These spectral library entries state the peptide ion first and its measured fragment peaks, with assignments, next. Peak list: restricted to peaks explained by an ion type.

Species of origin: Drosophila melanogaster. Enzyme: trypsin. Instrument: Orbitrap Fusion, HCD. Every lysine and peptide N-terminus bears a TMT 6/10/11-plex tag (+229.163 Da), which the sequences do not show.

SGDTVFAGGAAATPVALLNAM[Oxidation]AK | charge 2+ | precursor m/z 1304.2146
169.133 (3) "int(PV-CO)"
197.128 (5) "int(PV)"
230.170 (68) "cleaved tag"
268.165 (13) "int(PVA)"
289.207 (13) "a1"
317.202 (5) "b1"
374.223 (3) "b2"
376.275 (35) "y1"
381.249 (12) "int(PVAL)"
447.312 (22) "y2"
489.250 (100) "b3"
530.349 (27) "y3-CH4SO"
562.302 (13) "a4"
572.286 (5) "b4-H2O"
590.298 (53) "b4"
601.386 (25) "y4-CH4SO"
661.371 (27) "a5"
671.356 (7) "b5-H2O"
689.366 (64) "b5"
715.429 (32) "y5-CH4SO"
808.438 (23) "a6"
828.514 (16) "y6-CH4SO"
836.434 (42) "b6"
879.477 (4) "a7"
892.513 (4) "y6"
907.472 (33) "b7"
941.596 (11) "y7-CH4SO"
964.491 (16) "b8"
1012.635 (14) "y8-CH4SO"
1021.512 (22) "b9"
1064.555 (5) "a10"
1092.550 (27) "b10"
1163.586 (34) "b11"
1208.755 (33) "y10-CH4SO"
1234.626 (23) "b12"
1307.678 (4) "a13"
1309.799 (4) "y11-CH4SO"
1335.669 (20) "b13"
1380.838 (5) "y12-CH4SO"
1602.828 (3) "b16"
P(correct): 99%

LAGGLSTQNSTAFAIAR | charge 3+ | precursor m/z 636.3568
120.081 (4) "imm F"
158.093 (3) "y1-NH3"
161.092 (2) "int(ST-CO)"
171.077 (8) "int(ST-H2O)"
175.119 (17) "y1"
189.087 (3) "int(ST)"
202.082 (3) "int(NS)"
212.103 (3) "int(TQ-H2O)"
219.113 (5) "int(AF)"
229.130 (7) "y2-NH3"
230.114 (6) "int(TQ)"
230.170 (12) "cleaved tag"
243.109 (3) "int(QN)"
246.156 (11) "y2"
290.150 (6) "int(AFA)"
315.259 (6) "a1"
320.160 (3) "int(TAF)"
342.214 (3) "y3-NH3"
343.254 (15) "b1"
359.240 (7) "y3"
391.198 (3) "int(TAFA)"
414.291 (12) "b2"
430.277 (17) "y4"
471.313 (15) "b3"
500.340 (6) "a4"
528.334 (100) "b4"
577.346 (30) "y5"
613.424 (31) "a5"
641.419 (63) "b5"
648.383 (32) "y6"
700.456 (7) "a6"
710.441 (26) "b6-H2O"
728.451 (34) "b6"
749.431 (26) "y7"
801.504 (5) "a7"
811.488 (12) "b7-H2O"
829.499 (10) "b7"
836.463 (25) "y8"
932.496 (4) "y9-H2O"
933.480 (9) "y9-NH3"
950.506 (32) "y9"
957.558 (6) "b8"
1061.539 (8) "y10-NH3"
1078.565 (6) "y10"
P(correct): 99%

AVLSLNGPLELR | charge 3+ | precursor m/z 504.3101
155.081 (5) "int(GP)"
158.092 (6) "y1-NH3"
172.072 (3) "int(NG)"
173.128 (9) "int(LS-CO)"
175.119 (21) "y1"
183.149 (8) "int(PL-CO)"
201.123 (2) "int(LS)"
211.144 (5) "int(PL)"
215.139 (2) "int(LE-CO)"
228.134 (4) "int(LN)"
230.170 (10) "cleaved tag"
243.134 (3) "int(LE)"
269.124 (3) "int(NGP)"
271.176 (6) "y2-NH3"
273.212 (8) "a1"
288.203 (40) "y2"
301.207 (34) "b1"
314.195 (15) "y5++"
340.186 (6) "int(PLE)"
372.280 (15) "a2"
382.208 (5) "int(LNGP)"
399.235 (4) "y3-H2O"
400.219 (2) "y3-NH3"
400.275 (77) "b2"
417.245 (28) "y3"
485.364 (7) "a3"
513.359 (73) "b3"
530.329 (37) "y4"
572.397 (11) "a4"
582.381 (64) "b4-H2O"
600.391 (100) "b4"
610.355 (3) "y5-NH3"
627.382 (37) "y5"
667.376 (3) "y6-NH3"
684.404 (41) "y6"
685.480 (6) "a5"
695.465 (10) "b5-H2O"
713.476 (15) "b5"
781.420 (35) "y7-NH3"
798.447 (38) "y7"
827.519 (5) "b6"
866.530 (3) "b7-H2O"
884.540 (3) "b7"
894.504 (7) "y8-NH3"
911.531 (2) "y8"
981.536 (6) "y9-NH3"
P(correct): 99%

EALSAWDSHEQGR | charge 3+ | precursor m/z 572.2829
158.093 (6) "y1-NH3"
159.092 (100) "imm W"
175.119 (12) "y1"
197.104 (7) "int(SH-CO)"
215.114 (5) "y2-NH3"
225.099 (18) "int(SH)"
230.129 (3) "int(AW-CO)"
230.171 (12) "cleaved tag"
232.141 (11) "y2"
239.114 (3) "int(HE-CO)"
258.124 (3) "int(AW)"
267.109 (7) "int(HE)"
302.114 (6) "int(WD)"
313.655 (28) "y5++"
322.115 (3) "int(DSH-H2O)"
331.219 (7) "a1"
340.126 (5) "int(DSH)"
343.173 (6) "y3-NH3"
348.165 (3) "y6-H2O++"
354.142 (6) "int(SHE)"
357.171 (16) "y6++"
359.214 (25) "b1"
360.200 (34) "y3"
402.256 (9) "a2"
414.685 (4) "y7++"
430.251 (56) "b2"
469.169 (5) "int(DSHE)"
471.233 (8) "y4-H2O"
472.217 (3) "y4-NH3"
489.243 (55) "y4"
499.211 (6) "y8-NH3++"
499.713 (7) "y8-NH3++ 13C"
515.341 (9) "a3"
543.336 (45) "b3"
602.374 (6) "a4"
609.276 (3) "y5-NH3"
612.358 (27) "b4-H2O"
626.303 (21) "y5"
630.369 (60) "b4"
673.411 (10) "a5"
683.396 (14) "b5-H2O"
695.326 (3) "y6-H2O"
701.406 (37) "b5"
713.336 (33) "y6"
810.353 (3) "y7-H2O"
828.364 (25) "y7"
1002.515 (7) "b7"
1003.518 (8) "b7 13C"
1014.444 (4) "y8"
1015.448 (5) "y8 13C"
P(correct): 99%

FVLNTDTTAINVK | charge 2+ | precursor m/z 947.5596
120.081 (3) "imm F"
216.097 (2) "int(NT)"
217.082 (2) "int(TD)"
228.134 (3) "int(LN)"
230.170 (100) "cleaved tag"
349.243 (21) "a1"
376.275 (50) "y1"
377.238 (56) "b1"
448.311 (14) "a2"
475.343 (13) "y2"
476.306 (44) "b2"
561.396 (4) "a3"
572.360 (3) "y3-NH3"
589.388 (47) "b3"
675.438 (2) "a4"
702.470 (12) "y4"
703.433 (15) "b4"
773.507 (11) "y5"
776.484 (2) "a5"
804.482 (5) "b5"
874.556 (6) "y6"
919.508 (18) "b6"
939.044 (3) "parent-NH3++"
939.546 (4) "parent-NH3++ 13C"
975.602 (11) "y7"
1020.558 (6) "b7"
1090.628 (4) "y8"
1091.630 (4) "y8 13C"
1103.592 (4) "b8-H2O"
1121.605 (5) "b8"
1122.603 (7) "b8 13C"
1174.628 (3) "b9-H2O"
1175.627 (3) "b9-H2O 13C"
1191.677 (3) "y9"
1192.633 (6) "b9"
1193.640 (7) "b9 13C"
1305.720 (9) "b10"
1418.801 (4) "y11"
P(correct): 99%